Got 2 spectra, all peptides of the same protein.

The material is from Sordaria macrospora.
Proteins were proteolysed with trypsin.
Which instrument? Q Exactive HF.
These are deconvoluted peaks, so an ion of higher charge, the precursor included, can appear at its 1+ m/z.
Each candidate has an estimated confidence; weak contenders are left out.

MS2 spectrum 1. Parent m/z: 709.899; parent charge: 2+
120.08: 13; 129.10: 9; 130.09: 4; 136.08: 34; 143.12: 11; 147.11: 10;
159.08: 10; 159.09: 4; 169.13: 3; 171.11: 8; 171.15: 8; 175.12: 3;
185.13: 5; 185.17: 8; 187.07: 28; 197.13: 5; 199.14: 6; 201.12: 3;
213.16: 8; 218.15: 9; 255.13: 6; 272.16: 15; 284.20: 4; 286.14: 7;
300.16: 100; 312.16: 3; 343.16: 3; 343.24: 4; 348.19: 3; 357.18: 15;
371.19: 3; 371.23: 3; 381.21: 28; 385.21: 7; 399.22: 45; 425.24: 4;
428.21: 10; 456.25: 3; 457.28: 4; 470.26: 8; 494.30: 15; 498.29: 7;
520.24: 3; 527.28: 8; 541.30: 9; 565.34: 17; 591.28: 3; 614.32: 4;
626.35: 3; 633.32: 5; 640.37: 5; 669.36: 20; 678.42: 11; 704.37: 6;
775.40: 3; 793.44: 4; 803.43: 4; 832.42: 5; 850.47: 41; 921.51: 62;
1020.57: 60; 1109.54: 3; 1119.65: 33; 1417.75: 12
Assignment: DAIVVAGDIALYAK
Assignment confidence: 99%
Assigned peaks:
120.08: 13 = ?; 129.10: 9 = y1-H2O+; 130.09: 4 = y1-NH3+; 136.08: 34 = Y immonium; 143.12: 11 = internal VA-CO; 147.11: 10 = y1+;
159.08: 10 = a2+; 159.09: 4 = ?; 169.13: 3 = ?; 171.11: 8 = internal VA; 171.15: 8 = internal VV-CO; 175.12: 3 = ?;
185.13: 5 = internal AI; 185.17: 8 = internal IV-CO; 187.07: 28 = b2+; 197.13: 5 = ?; 199.14: 6 = internal VV; 201.12: 3 = y2-NH3+;
213.16: 8 = internal IV; 218.15: 9 = y2+; 255.13: 6 = ?; 272.16: 15 = a3+; 284.20: 4 = internal AIV; 286.14: 7 = internal GDI;
300.16: 100 = b3+; 312.16: 3 = ?; 343.16: 3 = internal VAGD; 343.24: 4 = ?; 348.19: 3 = internal ALY; 357.18: 15 = internal AGDI;
371.19: 3 = ?; 371.23: 3 = ?; 381.21: 28 = y3+; 385.21: 7 = ?; 399.22: 45 = b4+; 425.24: 4 = ?;
428.21: 10 = ?; 456.25: 3 = ?; 457.28: 4 = ?; 470.26: 8 = ?; 494.30: 15 = y4+; 498.29: 7 = b5+;
520.24: 3 = ?; 527.28: 8 = ?; 541.30: 9 = ?; 565.34: 17 = y5+; 591.28: 3 = ?; 614.32: 4 = ?;
626.35: 3 = b7+; 633.32: 5 = ?; 640.37: 5 = ?; 669.36: 20 = ?; 678.42: 11 = y6+; 704.37: 6 = ?;
775.40: 3 = ?; 793.44: 4 = y7+; 803.43: 4 = ?; 832.42: 5 = ?; 850.47: 41 = y8+; 921.51: 62 = y9+;
1020.57: 60 = y10+; 1109.54: 3 = ?; 1119.65: 33 = y11+; 1417.75: 12 = ?

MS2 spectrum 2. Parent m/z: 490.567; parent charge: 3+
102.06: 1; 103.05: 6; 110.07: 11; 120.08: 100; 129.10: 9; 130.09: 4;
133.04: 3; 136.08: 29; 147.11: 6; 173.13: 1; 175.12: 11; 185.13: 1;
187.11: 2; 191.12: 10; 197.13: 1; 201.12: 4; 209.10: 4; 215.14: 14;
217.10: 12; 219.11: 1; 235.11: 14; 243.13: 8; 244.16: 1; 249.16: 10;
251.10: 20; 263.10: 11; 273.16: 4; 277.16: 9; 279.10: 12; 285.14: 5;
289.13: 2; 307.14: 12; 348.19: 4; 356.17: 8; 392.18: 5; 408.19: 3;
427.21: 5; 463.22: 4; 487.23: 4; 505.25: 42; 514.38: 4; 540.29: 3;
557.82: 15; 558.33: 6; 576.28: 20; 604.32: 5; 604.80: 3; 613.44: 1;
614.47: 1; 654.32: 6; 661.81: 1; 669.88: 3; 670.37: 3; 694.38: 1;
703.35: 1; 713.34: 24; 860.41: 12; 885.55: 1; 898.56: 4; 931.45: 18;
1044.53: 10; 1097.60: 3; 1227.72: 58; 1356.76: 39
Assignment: FDYLAFHAPTC(+57.02)K
Assignment confidence: 99%
Assigned peaks:
102.06: 1 = ?; 103.05: 6 = ?; 110.07: 11 = H immonium; 120.08: 100 = F immonium; 129.10: 9 = y1-H2O+; 130.09: 4 = y1-NH3+;
133.04: 3 = C(cam) immonium; 136.08: 29 = Y immonium; 147.11: 6 = y1+; 173.13: 1 = ?; 175.12: 11 = ?; 185.13: 1 = internal LA;
187.11: 2 = ?; 191.12: 10 = internal AF-CO; 197.13: 1 = ?; 201.12: 4 = ?; 209.10: 4 = internal HA; 215.14: 14 = ?;
217.10: 12 = ?; 219.11: 1 = internal AF; 235.11: 14 = a2+; 243.13: 8 = ?; 244.16: 1 = ?; 249.16: 10 = internal YL-CO;
251.10: 20 = internal DY-CO; 263.10: 11 = b2+; 273.16: 4 = ?; 277.16: 9 = internal YL; 279.10: 12 = internal DY; 285.14: 5 = internal FH;
289.13: 2 = y2-H2O+; 307.14: 12 = y2+; 348.19: 4 = internal YLA; 356.17: 8 = internal AFH; 392.18: 5 = internal DYL; 408.19: 3 = y3+;
427.21: 5 = internal AFHA; 463.22: 4 = internal DYLA; 487.23: 4 = y4-H2O+; 505.25: 42 = y4+; 514.38: 4 = ?; 540.29: 3 = ?;
557.82: 15 = ?; 558.33: 6 = ?; 576.28: 20 = y5+; 604.32: 5 = ?; 604.80: 3 = ?; 613.44: 1 = ?;
614.47: 1 = ?; 654.32: 6 = ?; 661.81: 1 = y11++; 669.88: 3 = ?; 670.37: 3 = ?; 694.38: 1 = ?;
703.35: 1 = ?; 713.34: 24 = y6+; 860.41: 12 = y7+; 885.55: 1 = ?; 898.56: 4 = ?; 931.45: 18 = y8+;
1044.53: 10 = y9+; 1097.60: 3 = ?; 1227.72: 58 = ?; 1356.76: 39 = ?

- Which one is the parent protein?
  Hydroxymethylglutaryl-CoA synthase (SMACR_06340, A0A8S8ZYV6).

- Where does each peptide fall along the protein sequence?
  DAIVVAGDIALYAK (141-154), FDYLAFHAPTCK (251-262).

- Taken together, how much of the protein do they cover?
  6% (26 of 454 residues).